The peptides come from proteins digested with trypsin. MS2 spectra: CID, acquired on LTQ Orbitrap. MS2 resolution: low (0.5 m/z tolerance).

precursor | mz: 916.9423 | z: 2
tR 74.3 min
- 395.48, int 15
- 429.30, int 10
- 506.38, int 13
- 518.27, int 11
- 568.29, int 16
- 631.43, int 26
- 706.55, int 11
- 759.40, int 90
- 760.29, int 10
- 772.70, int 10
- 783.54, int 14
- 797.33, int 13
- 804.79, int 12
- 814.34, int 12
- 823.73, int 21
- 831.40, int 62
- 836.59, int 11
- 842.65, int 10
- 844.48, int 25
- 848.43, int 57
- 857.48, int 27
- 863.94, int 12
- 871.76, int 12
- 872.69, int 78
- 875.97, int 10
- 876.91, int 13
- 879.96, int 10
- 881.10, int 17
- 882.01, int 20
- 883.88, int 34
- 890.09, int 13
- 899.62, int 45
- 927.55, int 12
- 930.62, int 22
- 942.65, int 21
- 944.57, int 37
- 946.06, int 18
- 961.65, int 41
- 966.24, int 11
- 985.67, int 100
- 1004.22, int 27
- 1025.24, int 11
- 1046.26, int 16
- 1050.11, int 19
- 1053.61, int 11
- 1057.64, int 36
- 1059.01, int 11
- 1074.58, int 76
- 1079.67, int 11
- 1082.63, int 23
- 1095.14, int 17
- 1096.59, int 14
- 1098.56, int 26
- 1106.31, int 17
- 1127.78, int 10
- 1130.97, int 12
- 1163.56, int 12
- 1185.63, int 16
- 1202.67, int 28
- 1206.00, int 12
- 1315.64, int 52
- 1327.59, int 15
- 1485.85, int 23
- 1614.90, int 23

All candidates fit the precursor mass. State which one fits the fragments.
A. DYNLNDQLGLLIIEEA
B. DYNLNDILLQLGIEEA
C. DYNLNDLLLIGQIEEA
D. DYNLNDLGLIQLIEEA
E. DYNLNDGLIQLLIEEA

Select B (DYNLNDILLQLGIEEA). The b and y ion matches total 6 for A, 15 for B, 11 for C, 7 for D and 5 for E.

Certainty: firm, 99%
Peak identities: y5 (518.27), y6 (631.43), y7 (759.40), y8 (872.69), y9 (985.67), y10 (1098.56), b4 (506.38), b7 (848.43), b8 (961.65), b9 (1074.58), b10 (1202.67), b11 (1315.64), b13 (1485.85), b14 (1614.90), b7-NH3 (831.40), b10-NH3 (1185.63), y7 13C (760.29)